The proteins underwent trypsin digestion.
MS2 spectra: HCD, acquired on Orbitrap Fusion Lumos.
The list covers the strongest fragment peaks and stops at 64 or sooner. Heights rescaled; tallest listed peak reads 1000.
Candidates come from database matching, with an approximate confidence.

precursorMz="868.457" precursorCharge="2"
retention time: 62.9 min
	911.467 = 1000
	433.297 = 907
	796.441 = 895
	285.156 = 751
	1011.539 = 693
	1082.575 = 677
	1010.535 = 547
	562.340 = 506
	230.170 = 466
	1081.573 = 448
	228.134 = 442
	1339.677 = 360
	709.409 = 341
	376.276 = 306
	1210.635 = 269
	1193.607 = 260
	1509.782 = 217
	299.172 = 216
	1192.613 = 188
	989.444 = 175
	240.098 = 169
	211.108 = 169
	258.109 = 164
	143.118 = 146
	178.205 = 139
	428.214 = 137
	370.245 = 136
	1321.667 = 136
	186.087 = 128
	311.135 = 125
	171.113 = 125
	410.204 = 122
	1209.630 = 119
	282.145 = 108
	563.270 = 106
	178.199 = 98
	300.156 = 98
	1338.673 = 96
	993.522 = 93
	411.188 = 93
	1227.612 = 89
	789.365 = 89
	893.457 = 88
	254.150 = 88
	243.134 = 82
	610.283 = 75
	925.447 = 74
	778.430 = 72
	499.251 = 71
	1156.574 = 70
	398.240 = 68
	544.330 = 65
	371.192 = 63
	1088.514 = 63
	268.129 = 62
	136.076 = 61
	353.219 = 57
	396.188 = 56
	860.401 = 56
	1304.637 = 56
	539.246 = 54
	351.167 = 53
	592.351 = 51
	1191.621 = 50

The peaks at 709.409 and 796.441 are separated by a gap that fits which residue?
Between the peaks lies a gap of 87.032, matching serine (S), for which the residue mass is 87.032.

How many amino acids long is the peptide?
14 residues long.

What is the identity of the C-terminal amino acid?
That is lysine (K).

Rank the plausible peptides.
VQGLEQAVDSFEGK[+229.1629] (99%)

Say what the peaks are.
| m/z | ion |
|---|---|
| 143.12 | int GL-CO |
| 171.11 | int GL |
| 186.09 | int QG |
| 211.11 | b2-NH3 |
| 228.13 | b2 |
| 230.17 | intact tag |
| 240.10 | int EQ-H2O |
| 243.13 | int LE |
| 258.11 | int EQ |
| 268.13 | b3-NH3 |
| 282.15 | int GLE-H2O |
| 285.16 | b3 |
| 299.17 | int QGL |
| 300.16 | int GLE |
| 370.25 | a4 |
| 371.19 | int LEQ |
| 376.28 | y1 |
| 398.24 | b4 |
| 428.21 | int QGLE |
| 433.30 | y2 |
| 544.33 | y3-H2O |
| 562.34 | y3 |
| 709.41 | y4 |
| 778.43 | y5-H2O |
| 796.44 | y5 |
| 893.46 | y6-H2O |
| 911.47 | y6 |
| 1010.54 | y7 |
| 1011.54 | y7 isotope |
| 1081.57 | y8 |
| 1156.57 | b11-H2O |
| 1191.62 | y9-H2O |
| 1192.61 | y9-NH3 |
| 1193.61 | y9-NH3 isotope |
| 1209.63 | y9 |
| 1338.67 | y10 |

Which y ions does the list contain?
y1, y2, y3, y4, y5, y6, y7, y8, y9 and y10.

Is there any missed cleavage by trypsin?
Zero.

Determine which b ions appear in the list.
b2, b3 and b4.